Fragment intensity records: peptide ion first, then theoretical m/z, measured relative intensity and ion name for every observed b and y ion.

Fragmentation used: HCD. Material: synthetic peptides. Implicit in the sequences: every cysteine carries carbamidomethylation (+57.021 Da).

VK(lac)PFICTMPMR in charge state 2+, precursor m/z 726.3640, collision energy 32
- 175.119 <75%> y(1)
- 300.192 <100%> b(2)
- 397.245 <11%> b(3)
- 403.212 <29%> y(3)
- 459.741 <13%> b(7)^2
- 534.253 <15%> y(4)
- 544.313 <1%> b(4)
- 573.788 <1%> b(9)^2
- 635.300 <15%> y(5)
- 639.308 <3%> b(10)^2
- 657.397 <5%> b(5)
- 676.830 <20%> y(10)^2
- 795.331 <2%> y(6)
- 817.428 <7%> b(6)
- 1055.484 <6%> y(8)
- 1146.569 <1%> b(9)
- 1152.536 <5%> y(9)

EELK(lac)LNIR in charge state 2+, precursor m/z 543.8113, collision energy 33
- 175.119 <21%> y(1)
- 259.092 <18%> b(2)
- 288.203 <11%> y(2)
- 343.192 <2%> b(5)^2
- 358.227 <7%> y(5)^2
- 372.177 <1%> b(3)
- 402.246 <36%> y(3)
- 414.769 <9%> y(6)^2
- 515.330 <100%> y(4)
- 572.293 <1%> b(4)
- 715.446 <59%> y(5)
- 828.530 <44%> y(6)
- 957.573 <3%> y(7)

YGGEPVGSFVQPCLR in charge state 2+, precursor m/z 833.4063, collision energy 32
- 175.119 <48%> y(1)
- 221.092 <23%> b(2)
- 278.114 <54%> b(3)
- 288.203 <14%> y(2)
- 407.156 <28%> b(4)
- 504.209 <9%> b(5)
- 545.286 <72%> y(4)
- 603.277 <13%> b(6)
- 630.332 <43%> y(11)^2
- 660.299 <10%> b(7)
- 673.345 <44%> y(5)
- 747.331 <5%> b(8)
- 772.413 <28%> y(6)
- 894.399 <2%> b(9)
- 919.482 <30%> y(7)
- 1006.514 <22%> y(8)
- 1063.535 <100%> y(9)
- 1162.604 <14%> y(10)
- 1259.656 <63%> y(11)
- 1445.721 <1%> y(13)
- 1502.742 <2%> y(14)

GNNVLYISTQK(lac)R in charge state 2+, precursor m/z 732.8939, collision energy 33
- 172.072 <16%> b(2)
- 175.119 <12%> y(1)
- 286.115 <39%> b(3)
- 375.235 <4%> y(2)
- 385.183 <18%> b(4)
- 498.267 <5%> b(5)
- 503.294 <4%> y(3)
- 604.341 <10%> y(4)
- 661.330 <3%> b(6)
- 691.373 <58%> y(5)
- 804.457 <54%> y(6)
- 967.521 <100%> y(7)
- 1080.605 <99%> y(8)
- 1179.673 <10%> y(9)
- 1293.716 <2%> y(10)

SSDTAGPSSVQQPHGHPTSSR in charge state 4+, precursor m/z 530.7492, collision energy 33
- 175.071 <44%> b(2)
- 534.597 <55%> y(15)^3
- 547.283 <64%> y(5)
- 741.364 <48%> y(7)
- 752.866 <100%> y(14)^2

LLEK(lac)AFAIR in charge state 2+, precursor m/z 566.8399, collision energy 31
- 175.119 <86%> y(1)
- 227.175 <46%> b(2)
- 288.203 <13%> y(2)
- 289.176 <11%> y(5)^2
- 359.240 <27%> y(3)
- 389.235 <5%> y(6)^2
- 453.756 <1%> y(7)^2
- 506.309 <33%> y(4)
- 510.298 <11%> y(8)^2
- 556.334 <1%> b(4)
- 577.346 <62%> y(5)
- 774.440 <6%> b(6)
- 777.462 <57%> y(6)
- 845.477 <8%> b(7)
- 906.504 <100%> y(7)
- 1019.588 <12%> y(8)

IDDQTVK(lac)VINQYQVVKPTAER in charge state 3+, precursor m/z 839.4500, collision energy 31
- 175.119 <76%> y(1)
- 188.103 <1%> y(3)^2
- 229.118 <23%> b(2)
- 304.162 <11%> y(2)
- 344.145 <7%> b(3)
- 351.201 <1%> y(6)^2
- 486.256 <2%> b(8)^2
- 514.298 <11%> y(9)^2
- 573.251 <33%> b(5)
- 573.299 <100%> y(5)
- 659.859 <19%> y(11)^2
- 672.320 <12%> b(6)
- 701.394 <30%> y(6)
- 716.881 <30%> y(12)^2
- 773.423 <41%> y(13)^2
- 800.462 <17%> y(7)
- 822.957 <18%> y(14)^2
- 899.531 <14%> y(8)
- 923.015 <49%> y(15)^2
- 971.504 <2%> b(8)
- 972.525 <10%> b(16)^2
- 1023.073 <20%> y(17)^2
- 1027.589 <14%> y(9)
- 1071.576 <6%> b(18)^2
- 1087.102 <1%> y(18)^2
- 1144.616 <5%> y(19)^2
- 1198.631 <2%> b(10)
- 1202.129 <2%> y(20)^2
- 1318.711 <8%> y(11)
- 1432.754 <1%> y(12)
- 1545.838 <8%> y(13)

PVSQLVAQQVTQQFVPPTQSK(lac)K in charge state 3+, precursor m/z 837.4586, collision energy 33
- 147.113 <2%> y(1)
- 197.128 <4%> b(2)
- 284.160 <3%> b(3)
- 347.229 <3%> y(2)
- 380.714 <2%> y(6)^2
- 412.219 <6%> b(4)
- 429.240 <23%> y(7)^2
- 434.261 <3%> y(3)
- 525.303 <13%> b(5)
- 562.320 <2%> y(4)
- 624.372 <19%> b(6)
- 663.367 <2%> y(5)
- 695.409 <6%> b(7)
- 760.420 <12%> y(6)
- 823.467 <5%> b(8)
- 857.473 <100%> y(7)
- 951.526 <8%> b(9)
- 956.541 <11%> y(8)
- 1050.594 <7%> b(10)
- 1103.609 <5%> y(9)
- 1151.642 <2%> b(11)
- 1231.668 <2%> y(10)
- 1279.700 <1%> b(12)
- 1359.727 <1%> y(11)
- 1407.759 <2%> b(13)
- 1460.774 <2%> y(12)

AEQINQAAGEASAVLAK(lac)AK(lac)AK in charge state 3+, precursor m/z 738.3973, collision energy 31
- 147.113 <40%> y(1)
- 201.087 <35%> b(2)
- 218.150 <28%> y(2)
- 329.146 <89%> b(3)
- 345.213 <5%> y(5)^2
- 380.732 <9%> y(6)^2
- 418.266 <48%> y(3)
- 437.274 <4%> y(7)^2
- 442.230 <54%> b(4)
- 486.808 <5%> y(8)^2
- 489.303 <61%> y(4)
- 556.273 <12%> b(5)
- 684.331 <22%> b(6)
- 689.419 <64%> y(5)
- 694.393 <1%> y(13)^2
- 755.368 <22%> b(7)
- 760.456 <100%> y(6)
- 765.430 <5%> y(15)^2
- 826.405 <28%> b(8)
- 829.460 <1%> y(16)^2
- 873.540 <75%> y(7)
- 883.427 <3%> b(9)
- 972.609 <39%> y(8)
- 1012.469 <11%> b(10)
- 1043.646 <13%> y(9)
- 1083.506 <3%> b(11)
- 1130.678 <13%> y(10)
- 1201.715 <5%> y(11)
- 1241.576 <9%> b(13)
- 1330.758 <1%> y(12)
- 1340.644 <1%> b(14)
- 1387.779 <4%> y(13)
- 1524.765 <1%> b(16)
- 1529.853 <1%> y(15)

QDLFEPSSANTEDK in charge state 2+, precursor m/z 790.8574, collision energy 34
- 147.113 <26%> y(1)
- 244.093 <45%> b(2)
- 262.140 <36%> y(2)
- 357.177 <37%> b(3)
- 426.191 <20%> y(8)^2
- 474.717 <6%> y(9)^2
- 492.230 <9%> y(4)
- 504.245 <6%> b(4)
- 606.273 <10%> y(5)
- 677.310 <7%> y(6)
- 764.342 <10%> y(7)
- 851.374 <14%> y(8)
- 948.427 <100%> y(9)
- 1077.469 <13%> y(10)
- 1224.538 <16%> y(11)
- 1337.622 <4%> y(12)

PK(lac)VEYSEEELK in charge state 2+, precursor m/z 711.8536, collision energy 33
- 147.113 <38%> y(1)
- 260.197 <30%> y(2)
- 298.176 <100%> b(2)
- 389.239 <10%> y(3)
- 397.245 <38%> b(3)
- 518.282 <14%> y(4)
- 526.287 <22%> b(4)
- 647.325 <8%> y(5)
- 689.350 <13%> b(5)
- 734.357 <23%> y(6)
- 776.383 <6%> b(6)
- 897.420 <26%> y(7)
- 905.425 <10%> b(7)
- 1026.463 <52%> y(8)
- 1034.468 <11%> b(8)
- 1125.531 <75%> y(9)
- 1163.510 <14%> b(9)
- 1325.647 <20%> y(10)

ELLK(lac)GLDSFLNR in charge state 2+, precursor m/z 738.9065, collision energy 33
- 175.119 <13%> y(1)
- 243.134 <26%> b(2)
- 289.162 <5%> y(2)
- 356.218 <3%> b(3)
- 402.246 <5%> y(3)
- 549.314 <4%> y(4)
- 561.301 <5%> y(9)^2
- 613.356 <1%> b(5)
- 617.843 <1%> y(10)^2
- 636.346 <30%> y(5)
- 751.373 <25%> y(6)
- 864.457 <13%> y(7)
- 921.479 <100%> y(8)
- 1121.595 <36%> y(9)
- 1234.679 <11%> y(10)

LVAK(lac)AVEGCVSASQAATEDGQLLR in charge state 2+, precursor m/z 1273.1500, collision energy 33
- 175.119 <32%> y(1)
- 213.160 <22%> b(2)
- 284.197 <16%> b(3)
- 288.203 <14%> y(2)
- 401.287 <9%> y(3)
- 484.313 <29%> b(4)
- 529.346 <8%> y(4)
- 555.350 <49%> b(5)
- 586.367 <100%> y(5)
- 654.419 <24%> b(6)
- 701.394 <21%> y(6)
- 783.461 <6%> b(7)
- 830.437 <20%> y(7)
- 840.483 <6%> b(8)
- 931.484 <36%> y(8)
- 1002.521 <45%> y(9)
- 1073.559 <36%> y(10)
- 1201.617 <23%> y(11)
- 1288.649 <48%> y(12)
- 1359.686 <33%> y(13)
- 1446.718 <82%> y(14)
- 1545.787 <23%> y(15)
- 1762.839 <15%> y(17)

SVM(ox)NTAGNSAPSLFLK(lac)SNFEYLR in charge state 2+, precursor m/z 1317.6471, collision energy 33
- 175.119 <56%> y(1)
- 187.108 <19%> b(2)
- 451.266 <51%> y(3)
- 727.377 <25%> y(5)
- 841.420 <34%> y(6)
- 928.452 <63%> y(7)
- 1128.568 <52%> y(8)
- 1241.652 <35%> y(9)
- 1388.721 <35%> y(10)
- 1685.890 <100%> y(13)